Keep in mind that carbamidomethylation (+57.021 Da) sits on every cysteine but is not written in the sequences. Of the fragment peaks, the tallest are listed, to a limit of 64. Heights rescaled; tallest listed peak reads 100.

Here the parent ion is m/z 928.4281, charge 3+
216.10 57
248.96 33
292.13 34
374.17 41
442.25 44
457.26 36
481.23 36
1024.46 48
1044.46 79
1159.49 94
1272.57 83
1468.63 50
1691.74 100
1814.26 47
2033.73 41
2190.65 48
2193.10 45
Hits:
* ASQSSLYANGIAYNAIDGNHANNFDR (0.60)
* other (0.40)
Matched peaks:
- 216.10: internal SQ
- 374.17: b_4+
- 1024.46: b_20++
- 1044.46: y_9+
- 1159.49: y_10+
- 1272.57: y_11+
- 1691.74: y_15+

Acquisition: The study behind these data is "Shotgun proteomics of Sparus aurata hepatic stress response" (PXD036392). The sample comes from Sparus aurata. Liver proteins extracted in urea/thiourea/CHAPS, cleaned up, SP3 digestion with Trypsin/LysC; 500 ng peptides on nanoLC (50 cm C18 EASY-Spray) coupled to Q Exactive, positive-mode DDA top-10 HCD, label-free. The sample: material: liver; trial: net handling; time: 45 days. The digestion used trypsin. What were the spectra measured on? Q Exactive.